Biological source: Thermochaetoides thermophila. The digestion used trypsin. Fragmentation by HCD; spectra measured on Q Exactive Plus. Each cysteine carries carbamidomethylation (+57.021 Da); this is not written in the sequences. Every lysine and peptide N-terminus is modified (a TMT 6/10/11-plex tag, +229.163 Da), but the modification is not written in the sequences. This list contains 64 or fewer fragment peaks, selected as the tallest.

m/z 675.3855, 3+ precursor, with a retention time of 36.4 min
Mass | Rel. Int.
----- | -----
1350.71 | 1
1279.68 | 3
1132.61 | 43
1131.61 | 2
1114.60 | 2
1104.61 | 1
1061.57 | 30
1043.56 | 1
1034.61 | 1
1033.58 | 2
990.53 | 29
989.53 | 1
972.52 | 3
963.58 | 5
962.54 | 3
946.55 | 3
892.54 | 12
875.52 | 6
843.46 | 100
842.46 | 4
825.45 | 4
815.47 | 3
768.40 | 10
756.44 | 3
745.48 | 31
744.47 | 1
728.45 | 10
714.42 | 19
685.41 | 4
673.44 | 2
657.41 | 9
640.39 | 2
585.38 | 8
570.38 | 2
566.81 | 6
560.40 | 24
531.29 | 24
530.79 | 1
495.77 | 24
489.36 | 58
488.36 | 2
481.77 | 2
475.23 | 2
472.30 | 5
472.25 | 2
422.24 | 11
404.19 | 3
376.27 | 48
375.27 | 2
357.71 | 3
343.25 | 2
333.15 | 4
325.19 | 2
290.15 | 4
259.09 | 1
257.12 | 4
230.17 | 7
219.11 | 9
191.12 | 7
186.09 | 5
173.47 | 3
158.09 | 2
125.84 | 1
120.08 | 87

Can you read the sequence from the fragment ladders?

Precursor at m/z 675.3855 and 3+, hence neutral mass 2023.135 Da.

Beginning at water plus a proton (19.018), read the y ions from the C-terminus:
y1 376.27: +357.25 = K(+229.16)
y2 489.36: +113.09 = L/I
y3 560.40: +71.04 = A
y5 745.48: +185.08 = a gap that may be A + N, or G + Q (this step gives no order)
y6 892.54: +147.06 = F
y7 963.58: +71.04 = A
y8 1034.61: +71.03 = A
Spacing between the final y ion and MH+: 989.53 = a gap, left open

b series, read from the N-terminus, starting from a proton (1.007):
b1 343.25: +342.24 = L/I with the terminal +229.16
b2 472.30: +129.05 = E
b3 585.38: +113.08 = L/I
b4 714.42: +129.04 = E
b5 843.46: +129.04 = E
b6 990.53: +147.07 = F
b7 1061.57: +71.04 = A
b8 1132.61: +71.04 = A
b9 1279.68: +147.07 = F
b10 1350.71: +71.03 = A

Joining the ladders at b 1350.71 and y 560.40: 114.04 = N

Match: IELEEFAAFANALK, calculated mass 2023.140 Da. The mass differences alone cannot distinguish L from I.

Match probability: 99%
What each peak is: 376.27 y_1, 489.36 y_2, 560.40 y_3, 745.48 y_5, 892.54 y_6, 963.58 y_7, 1034.61 y_8, 343.25 b_1, 472.30 b_2, 585.38 b_3, 714.42 b_4, 843.46 b_5, 990.53 b_6, 1061.57 b_7, 1132.61 b_8, 1279.68 b_9, 1350.71 b_10, 657.41 y_4-NH3, 728.45 y_5-NH3, 875.52 y_6-NH3, 946.55 y_7-NH3, 825.45 b_5-H2O, 972.52 b_6-H2O, 1043.56 b_7-H2O, 1114.60 b_8-H2O, 815.47 a_5, 962.54 a_6, 1033.58 a_7, 1104.61 a_8, 158.09 AN-CO internal, 186.09 AN internal, 191.12 FA-CO internal, 219.11 FA internal, 257.12 ANA internal, 259.09 EE internal, 290.15 FAA internal, 333.15 FAN internal, 404.19 AFAN internal, 120.08 imm F, 230.17 intact tag